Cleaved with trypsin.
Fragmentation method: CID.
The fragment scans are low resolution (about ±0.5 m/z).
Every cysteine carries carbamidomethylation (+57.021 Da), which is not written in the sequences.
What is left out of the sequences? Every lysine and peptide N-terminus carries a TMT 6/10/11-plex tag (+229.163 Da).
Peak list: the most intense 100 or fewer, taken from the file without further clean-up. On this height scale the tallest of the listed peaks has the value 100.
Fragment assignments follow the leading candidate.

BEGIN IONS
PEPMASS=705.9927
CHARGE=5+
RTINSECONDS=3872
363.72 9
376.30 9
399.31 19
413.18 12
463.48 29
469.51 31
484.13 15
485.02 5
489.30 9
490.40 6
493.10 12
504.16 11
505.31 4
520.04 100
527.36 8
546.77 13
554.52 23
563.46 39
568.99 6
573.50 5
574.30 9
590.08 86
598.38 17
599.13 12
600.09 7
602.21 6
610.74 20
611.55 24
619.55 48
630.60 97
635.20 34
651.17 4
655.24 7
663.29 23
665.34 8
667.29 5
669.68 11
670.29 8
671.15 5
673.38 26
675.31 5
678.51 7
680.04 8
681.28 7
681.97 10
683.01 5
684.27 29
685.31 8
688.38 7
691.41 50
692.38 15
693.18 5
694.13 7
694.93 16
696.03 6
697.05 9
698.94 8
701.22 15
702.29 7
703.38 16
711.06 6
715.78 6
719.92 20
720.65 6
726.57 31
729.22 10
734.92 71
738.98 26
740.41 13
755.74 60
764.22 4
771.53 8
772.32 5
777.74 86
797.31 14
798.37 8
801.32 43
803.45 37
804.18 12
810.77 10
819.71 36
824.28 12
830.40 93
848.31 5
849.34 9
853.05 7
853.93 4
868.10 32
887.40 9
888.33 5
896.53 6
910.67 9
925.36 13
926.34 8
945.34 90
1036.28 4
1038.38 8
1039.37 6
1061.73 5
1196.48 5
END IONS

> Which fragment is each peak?
y8 887.40 | y11²⁺ +PPR 619.55 | y13²⁺ +PA 703.38 | y14²⁺ +A 738.98 | y15²⁺ +E 803.45 | y16²⁺ +V 853.05 | y17²⁺ +S 896.53 | y18²⁺ +P 945.34 | y18³⁺ 630.60 | y19³⁺ +Q 673.38 | y20³⁺ +A 697.05 | y22³⁺ +GG 734.92 | y23³⁺ +Q 777.74 | y24³⁺ +A 801.32 | y25³⁺ +S 830.40 | y27³⁺ +QL 910.67 | b3 +ILA 527.36 | b4 +A 598.38 | b5 +Q 726.57 | b6 +A 797.31 | b16²⁺ or y26³⁺ 868.10 | b6+i 798.37 | y8+i 888.33

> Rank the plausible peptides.
ILAAQAQLSAQGGAQPSVEAPAPPRPTATQLTR
Confidence: firm, 99%

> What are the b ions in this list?
b3, b4, b5 and b6.